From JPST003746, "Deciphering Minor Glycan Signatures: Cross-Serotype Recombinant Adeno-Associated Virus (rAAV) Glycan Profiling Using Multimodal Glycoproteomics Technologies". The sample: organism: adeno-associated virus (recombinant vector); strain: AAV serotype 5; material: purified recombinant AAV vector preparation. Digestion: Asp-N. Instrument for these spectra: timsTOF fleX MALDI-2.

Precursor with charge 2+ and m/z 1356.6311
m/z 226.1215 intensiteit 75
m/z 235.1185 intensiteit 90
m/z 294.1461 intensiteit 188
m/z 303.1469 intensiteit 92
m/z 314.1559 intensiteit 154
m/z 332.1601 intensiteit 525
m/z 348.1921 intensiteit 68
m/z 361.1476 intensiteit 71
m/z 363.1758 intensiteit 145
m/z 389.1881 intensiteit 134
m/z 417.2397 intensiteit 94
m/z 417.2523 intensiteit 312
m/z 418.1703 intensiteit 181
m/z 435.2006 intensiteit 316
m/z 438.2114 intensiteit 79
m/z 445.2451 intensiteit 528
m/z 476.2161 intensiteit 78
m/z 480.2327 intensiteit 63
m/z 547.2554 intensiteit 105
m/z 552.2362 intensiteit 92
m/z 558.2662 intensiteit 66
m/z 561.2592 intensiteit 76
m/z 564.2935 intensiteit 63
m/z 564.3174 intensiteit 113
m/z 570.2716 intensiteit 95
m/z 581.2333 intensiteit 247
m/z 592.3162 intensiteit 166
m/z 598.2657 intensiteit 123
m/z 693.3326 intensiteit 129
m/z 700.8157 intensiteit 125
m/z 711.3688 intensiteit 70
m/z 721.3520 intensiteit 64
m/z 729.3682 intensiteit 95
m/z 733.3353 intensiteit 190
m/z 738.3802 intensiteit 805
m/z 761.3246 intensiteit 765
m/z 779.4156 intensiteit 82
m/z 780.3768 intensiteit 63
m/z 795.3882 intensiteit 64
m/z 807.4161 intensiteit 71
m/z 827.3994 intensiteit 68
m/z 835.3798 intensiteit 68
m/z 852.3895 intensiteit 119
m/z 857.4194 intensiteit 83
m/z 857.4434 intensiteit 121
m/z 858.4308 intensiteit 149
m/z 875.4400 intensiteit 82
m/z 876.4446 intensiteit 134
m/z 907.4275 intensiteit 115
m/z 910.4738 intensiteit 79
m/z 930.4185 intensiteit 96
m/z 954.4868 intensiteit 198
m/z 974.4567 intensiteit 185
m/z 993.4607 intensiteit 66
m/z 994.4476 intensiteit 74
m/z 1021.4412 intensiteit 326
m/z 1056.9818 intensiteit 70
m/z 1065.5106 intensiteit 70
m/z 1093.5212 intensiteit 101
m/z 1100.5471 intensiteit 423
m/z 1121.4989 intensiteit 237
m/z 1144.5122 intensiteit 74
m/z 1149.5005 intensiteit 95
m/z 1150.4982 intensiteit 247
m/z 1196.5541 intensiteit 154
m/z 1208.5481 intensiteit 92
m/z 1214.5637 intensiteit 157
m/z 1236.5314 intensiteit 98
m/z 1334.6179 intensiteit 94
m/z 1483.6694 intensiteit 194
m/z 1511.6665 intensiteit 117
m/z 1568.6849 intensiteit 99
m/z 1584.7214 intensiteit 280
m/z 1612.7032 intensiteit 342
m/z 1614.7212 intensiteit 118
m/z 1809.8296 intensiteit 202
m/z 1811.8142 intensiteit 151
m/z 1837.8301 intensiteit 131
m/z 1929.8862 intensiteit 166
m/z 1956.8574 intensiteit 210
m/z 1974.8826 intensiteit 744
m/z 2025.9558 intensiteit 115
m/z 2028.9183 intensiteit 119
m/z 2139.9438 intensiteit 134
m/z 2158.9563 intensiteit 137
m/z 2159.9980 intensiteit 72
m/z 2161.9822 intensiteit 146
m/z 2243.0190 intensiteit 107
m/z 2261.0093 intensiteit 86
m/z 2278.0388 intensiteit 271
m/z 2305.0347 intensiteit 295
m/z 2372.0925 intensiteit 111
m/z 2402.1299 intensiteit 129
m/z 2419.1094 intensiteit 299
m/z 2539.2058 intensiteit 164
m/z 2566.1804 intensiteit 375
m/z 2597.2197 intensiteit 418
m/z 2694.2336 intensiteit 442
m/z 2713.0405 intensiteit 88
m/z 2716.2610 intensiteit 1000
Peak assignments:
y6: 738.38
b5: 761.32
b15: 1974.88
int(PSFL): 445.25
int(PSF): 332.16
y9: 1100.55
y20: 2597.22
b20: 2566.18
b12: 1612.70
b7: 1021.44
b3: 435.20
b19: 2419.11
y18: 2278.04
b4-NH3: 581.23
a8: 1121.50
b15-H2O: 1956.86
a14: 1809.83
a11: 1483.67
y2: 294.15
b3-NH3: 418.17
int(PSFLF): 592.32
int(PQH): 363.18
b17: 2158.96
b14: 1837.83
b4: 598.27
b11: 1511.67
b9: 1236.53
b8: 1149.50
int(HP): 235.12
y18-NH3: 2261.01
y7: 875.44
int(PYQS): 476.22
b18-H2O++: 1144.51
int(SFL): 348.19
y6-NH3: 721.35
Top candidate: DYRYYPYQSFQTPQHPSFLFQ (99%)
Modifications: none | Elemental formula: C130H170N30O35 | Error: +1.2 ppm | Share of listed intensity explained: 51% | Cleavages seen: 14 of 20